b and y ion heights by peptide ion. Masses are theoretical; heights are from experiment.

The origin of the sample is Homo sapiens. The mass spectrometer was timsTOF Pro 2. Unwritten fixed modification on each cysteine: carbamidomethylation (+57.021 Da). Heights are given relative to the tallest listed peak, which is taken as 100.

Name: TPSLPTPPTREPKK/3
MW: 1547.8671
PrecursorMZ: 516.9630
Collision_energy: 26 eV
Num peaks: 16
286.140 14 b3
399.224 17 b4
428.256 28 y7(2+)
476.782 36 y8(2+)
527.306 13 y9(2+)
575.833 93 y10(2+)
597.324 21 b6
632.375 37 y11(2+)
675.891 100 y12(2+)
701.888 14 b13(2+)
724.417 22 y13(2+)
758.452 24 y6
855.505 15 y7
892.477 12 b9
952.557 19 y8
1150.658 16 y10

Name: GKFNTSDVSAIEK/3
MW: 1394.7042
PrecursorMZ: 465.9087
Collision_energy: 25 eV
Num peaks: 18
276.155 25 y2
375.674 26 b7(2+)
389.239 26 y3
447.235 38 b4
460.277 21 y4
468.725 30 b9(2+)
532.267 19 y10(2+)
547.309 100 y5
548.283 46 b5
635.315 10 b6
646.377 35 y6
669.849 18 y12(2+)
750.342 23 b7
761.404 25 y7
848.436 26 y8
849.410 39 b8
936.442 35 b9
1007.479 8 b10

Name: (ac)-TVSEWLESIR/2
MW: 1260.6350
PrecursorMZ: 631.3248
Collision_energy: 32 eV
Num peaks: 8
375.235 58 y3
459.209 68 b4
504.278 100 y4
617.362 95 y5
645.288 53 b5
758.372 32 b6
887.415 78 b7
974.447 21 b8

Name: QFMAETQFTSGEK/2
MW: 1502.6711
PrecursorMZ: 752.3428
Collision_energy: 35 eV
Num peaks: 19
276.134 59 b2
333.177 29 y3
407.175 25 b3
420.209 25 y4
478.212 76 b4
521.257 70 y5
607.254 29 b5
668.325 100 y6
708.302 23 b6
796.384 33 y7
836.361 19 b7
897.431 75 y8
983.429 17 b8
1026.474 84 y9
1097.511 72 y10
1171.509 36 b10
1228.530 23 b11
1228.551 30 y11
1375.620 24 y12

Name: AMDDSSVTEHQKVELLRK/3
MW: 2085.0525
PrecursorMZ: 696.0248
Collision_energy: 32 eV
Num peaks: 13
433.139 82 b4
520.171 58 b5
575.856 50 y9(2+)
607.203 32 b6
658.425 53 y5
690.902 64 y11(2+)
740.436 88 y12(2+)
757.493 23 y6
783.952 60 y13(2+)
827.468 52 y14(2+)
884.981 38 y15(2+)
885.588 30 y7
942.495 100 y16(2+)

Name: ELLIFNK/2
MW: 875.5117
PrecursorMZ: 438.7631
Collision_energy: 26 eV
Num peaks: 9
243.134 20 b2
261.156 27 y2
356.218 4 b3
408.224 100 y3
469.302 14 b4
521.308 77 y4
616.370 4 b5
634.392 91 y5
747.476 13 y6

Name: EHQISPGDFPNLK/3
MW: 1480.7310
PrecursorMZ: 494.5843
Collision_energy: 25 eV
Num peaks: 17
236.150 66 y4(2+)
260.197 37 y2
267.109 38 b2
298.145 47 b5(2+)
395.167 62 b3
444.235 70 y8(2+)
471.293 61 y4
487.751 55 y9(2+)
508.251 74 b4
595.283 42 b5
618.361 100 y5
733.388 23 y6
749.358 56 b7
790.409 72 y7
864.385 16 b8
887.462 39 y8
1011.453 7 b9

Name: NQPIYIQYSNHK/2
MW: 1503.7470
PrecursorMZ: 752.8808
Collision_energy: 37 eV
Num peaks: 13
243.109 82 b2
340.162 45 b3
453.246 32 b4
485.247 55 y4
616.309 59 b5
648.310 77 y5
729.393 35 b6
776.369 100 y6
857.452 65 b7
889.453 35 y7
1052.516 70 y8
1165.600 50 y9
1262.653 64 y10

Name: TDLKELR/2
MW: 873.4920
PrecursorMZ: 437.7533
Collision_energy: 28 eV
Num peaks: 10
217.082 17 b2
288.203 32 y2
330.166 15 b3
417.246 100 y3
458.261 13 b4
545.341 65 y4
587.304 7 b5
658.425 90 y5
700.388 11 b6
773.452 36 y6